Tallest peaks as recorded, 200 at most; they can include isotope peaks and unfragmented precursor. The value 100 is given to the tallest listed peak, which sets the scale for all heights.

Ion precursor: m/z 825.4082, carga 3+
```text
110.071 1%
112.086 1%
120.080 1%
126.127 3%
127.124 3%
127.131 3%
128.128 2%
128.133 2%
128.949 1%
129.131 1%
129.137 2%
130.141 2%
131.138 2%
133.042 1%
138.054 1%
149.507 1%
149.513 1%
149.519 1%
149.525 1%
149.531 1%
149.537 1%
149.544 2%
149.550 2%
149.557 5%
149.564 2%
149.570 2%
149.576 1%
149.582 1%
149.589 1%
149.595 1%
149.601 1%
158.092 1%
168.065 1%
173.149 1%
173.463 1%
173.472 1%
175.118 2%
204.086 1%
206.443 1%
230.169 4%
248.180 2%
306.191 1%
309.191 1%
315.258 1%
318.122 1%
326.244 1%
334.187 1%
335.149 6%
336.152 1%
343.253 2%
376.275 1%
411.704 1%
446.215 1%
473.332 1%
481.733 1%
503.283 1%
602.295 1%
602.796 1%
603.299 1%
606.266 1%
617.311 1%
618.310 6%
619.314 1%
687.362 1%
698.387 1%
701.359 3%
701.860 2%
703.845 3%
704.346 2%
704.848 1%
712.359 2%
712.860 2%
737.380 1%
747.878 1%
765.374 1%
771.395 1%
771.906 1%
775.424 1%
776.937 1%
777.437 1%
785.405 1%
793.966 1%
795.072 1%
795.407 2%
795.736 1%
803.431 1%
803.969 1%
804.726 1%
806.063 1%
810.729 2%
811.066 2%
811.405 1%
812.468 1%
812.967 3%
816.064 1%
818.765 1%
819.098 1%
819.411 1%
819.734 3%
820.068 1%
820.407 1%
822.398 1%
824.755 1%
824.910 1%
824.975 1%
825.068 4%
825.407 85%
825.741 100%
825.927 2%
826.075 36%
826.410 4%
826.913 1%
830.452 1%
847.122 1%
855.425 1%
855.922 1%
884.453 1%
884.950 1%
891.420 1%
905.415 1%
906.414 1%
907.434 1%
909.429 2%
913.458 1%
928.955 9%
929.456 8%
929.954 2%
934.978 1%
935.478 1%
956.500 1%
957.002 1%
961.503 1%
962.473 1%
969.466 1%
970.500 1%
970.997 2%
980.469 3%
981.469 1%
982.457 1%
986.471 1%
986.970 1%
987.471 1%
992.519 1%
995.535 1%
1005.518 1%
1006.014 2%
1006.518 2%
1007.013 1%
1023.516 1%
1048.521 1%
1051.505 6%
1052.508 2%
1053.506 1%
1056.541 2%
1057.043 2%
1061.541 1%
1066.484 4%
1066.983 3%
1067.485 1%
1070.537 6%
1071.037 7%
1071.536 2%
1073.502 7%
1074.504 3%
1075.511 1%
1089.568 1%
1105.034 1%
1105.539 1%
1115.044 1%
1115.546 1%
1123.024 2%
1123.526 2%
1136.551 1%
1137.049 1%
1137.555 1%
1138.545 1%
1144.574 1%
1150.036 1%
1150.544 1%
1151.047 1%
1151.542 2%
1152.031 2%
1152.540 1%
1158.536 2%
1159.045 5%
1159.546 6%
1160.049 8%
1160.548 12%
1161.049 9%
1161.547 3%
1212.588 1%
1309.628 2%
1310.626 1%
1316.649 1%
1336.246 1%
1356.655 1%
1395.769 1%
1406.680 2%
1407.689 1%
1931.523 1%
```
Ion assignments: 175.118 (y(1)), 335.149 (y(2)), 606.266 (y(5)), 905.415 (y(8)), 1073.502 (y(10)), 712.359 (y(13)++), 747.878 (y(14)++), 855.425 (y(17)++), 928.955 (y(18)++), 986.471 (y(19)++), 1066.484 (y(20)++), 343.253 (b(1)), 503.283 (b(2)), 618.310 (b(3)), 765.374 (b(4)), 822.398 (b(5)), 909.429 (b(6)), 980.469 (b(7)), 1051.505 (b(8)), 701.359 (b(11)++), 785.405 (b(13)++), 884.453 (b(15)++), 934.978 (b(16)++), 970.500 (b(17)++), 1006.014 (b(18)++), 1070.537 (b(19)++), 1150.544 (b(20)++), 158.092 (y(1)-NH3), 318.122 (y(2)-NH3), 1309.628 (y(12)-NH3), 1406.680 (y(13)-NH3), 703.845 (y(13)-NH3++), 891.420 (b(6)-H2O), 315.258 (a(1)), 737.380 (a(4)), 1023.516 (a(8)), 819.411 (prec-H2O+++), 819.734 (prec-NH3+++), 825.407 (prec+++), 112.086 (R-NH3 immonium), 120.080 (F immonium), 133.042 (C(cam) immonium), 230.169 (whole tag), 126.127 (reporter ion), 127.124 (reporter ion), 127.131 (reporter ion), 128.128 (reporter ion), 128.133 (reporter ion), 129.131 (reporter ion), 129.137 (reporter ion), 130.141 (reporter ion), 131.138 (reporter ion), 336.152 (y(2) isotope), 619.314 (b(3) isotope), 701.860 (b(11)++ isotope), 704.346 (y(13)-NH3++ isotope), 704.848 (y(13)-NH3++ 2nd isotope), 712.860 (y(13)++ isotope), 820.068 (prec-NH3+++ isotope), 820.407 (prec-NH3+++ 2nd isotope), 825.741 (prec+++ isotope), 826.075 (prec+++ 2nd isotope), 826.410 (prec+++ 3rd isotope), 855.922 (y(17)++ isotope), 884.950 (b(15)++ isotope), 906.414 (y(8) isotope), 929.456 (y(18)++ isotope), 929.954 (y(18)++ 2nd isotope), 935.478 (b(16)++ isotope), 970.997 (b(17)++ isotope), 981.469 (b(7) isotope), 986.970 (y(19)++ isotope), 987.471 (y(19)++ 2nd isotope), 1006.518 (b(18)++ isotope), 1007.013 (b(18)++ 2nd isotope), 1052.508 (b(8) isotope), 1053.506 (b(8) 2nd isotope), 1066.983 (y(20)++ isotope), 1067.485 (y(20)++ 2nd isotope), 1071.037 (b(19)++ isotope), 1071.536 (b(19)++ 2nd isotope), 1074.504 (y(10) isotope), 1075.511 (y(10) 2nd isotope), 1151.047 (b(20)++ isotope), 1151.542 (b(20)++ 2nd isotope), 1310.626 (y(12)-NH3 isotope), 1407.689 (y(13)-NH3 isotope)
Putative peptide: [TMT6plex]-LC[Carbamidomethyl]DFGSAAPPRPAPTTAAEC[Carbamidomethyl]R
How sure: firm, 99%
Mods: a TMT 6/10/11-plex tag on the N-terminus, carbamidomethylation on C2 and carbamidomethylation on C20
Molecular formula: C102[13C]4H169N30[15N]O33S2
Calculated monoisotopic mass: 2473.2045 Da
Precursor mass error: -0.7 ppm
Bond coverage: 16 of 20
Taxon: Chaetomium thermophilum
Measured neutral mass: 2473.203 Da

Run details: Species of origin: Thermochaetoides thermophila. Sample conditions: strain: CGMCC 3.17990; material: mycelium; medium: CCM medium; time: 3 days growth; temperature: 30, 50 and 55 °C mixed in one TMT set; fraction: 10. The digestion used trypsin. Acquisition: HCD on Q Exactive Plus.